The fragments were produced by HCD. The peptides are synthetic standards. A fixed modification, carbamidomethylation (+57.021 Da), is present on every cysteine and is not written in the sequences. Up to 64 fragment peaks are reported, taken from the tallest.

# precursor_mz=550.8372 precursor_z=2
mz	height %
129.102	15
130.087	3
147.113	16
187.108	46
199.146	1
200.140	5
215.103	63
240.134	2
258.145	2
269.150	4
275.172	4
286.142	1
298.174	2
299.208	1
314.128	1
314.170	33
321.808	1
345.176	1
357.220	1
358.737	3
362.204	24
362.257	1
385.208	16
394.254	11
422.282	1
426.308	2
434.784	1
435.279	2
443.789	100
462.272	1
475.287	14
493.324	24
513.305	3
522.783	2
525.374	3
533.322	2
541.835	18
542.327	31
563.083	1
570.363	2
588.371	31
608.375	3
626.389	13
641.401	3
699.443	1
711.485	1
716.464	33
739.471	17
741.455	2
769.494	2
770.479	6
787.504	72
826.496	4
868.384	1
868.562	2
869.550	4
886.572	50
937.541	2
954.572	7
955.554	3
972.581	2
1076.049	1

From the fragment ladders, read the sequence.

The precursor is at m/z 550.8372, its charge is 2+, and its neutral mass is 1099.660 Da.

y series from the C-terminal end, starting value H2O + H+ (19.018):
y1 147.113: +128.095 = K
y2 275.172: +128.059 = Q
y3 362.204: +87.032 = S
y4 475.287: +113.083 = L/I
y5 588.371: +113.084 = L/I
y6 716.464: +128.093 = K
y7 787.504: +71.040 = A
y8 886.572: +99.068 = V
MH+ minus the last y ion: 214.10 = a gap that fits D + V (order open)

b series | from N-terminus | start H+ (1.007):
b2 215.103: +214.096 = a gap that fits D + V (order open)
b3 314.170: +99.067 = V
b4 385.208: +71.038 = A
b5 513.305: +128.097 = K
b6 626.389: +113.084 = L/I
b7 739.471: +113.082 = L/I
b8 826.496: +87.025 = S
What remains between the final b ion and the whole peptide (MH+, less water)? 256.16 = a gap that fits K + Q (order open)

What the steps support is {214.096}VAKLLSQK; they leave the rest open. Mass does not tell L from I, so L stands for either.

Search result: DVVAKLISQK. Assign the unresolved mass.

Gap 214.096 -> DV (214.095)
Calculated mass 1099.660 Da; observed 1099.660 Da.

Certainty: 99%
Assignments: 443.789: y8^2+, 787.504: y7, 215.103: b2, 886.572: y8, 187.108: a2, 314.170: b3, 716.464: y6, 542.327: p-NH3^2+, 588.371: y5, 362.204: y3, 493.324: y9^2+, 541.835: p-H2O^2+, 739.471: b7, 147.113: y1, 385.208: b4, 129.102: y1-H2O, 475.287: y4, 626.389: b6, 394.254: y7^2+, 770.479: y7-NH3, 200.140: int. AK, 275.172: y2, 869.550: y8-NH3, 826.496: b8, 608.375: b6-H2O, 513.305: b5, 358.737: y6^2+, 130.087: y1-NH3, 937.541: b9-NH3, 868.562: y8-H2O, 426.308: int. AKLI, 258.145: y2-NH3, 769.494: y7-H2O, 570.363: y5-H2O, 435.279: y8-NH3^2+, 699.443: y6-NH3, 345.176: y3-NH3, 299.208: int. VAK, 434.784: y8-H2O^2+, 199.146: int. VV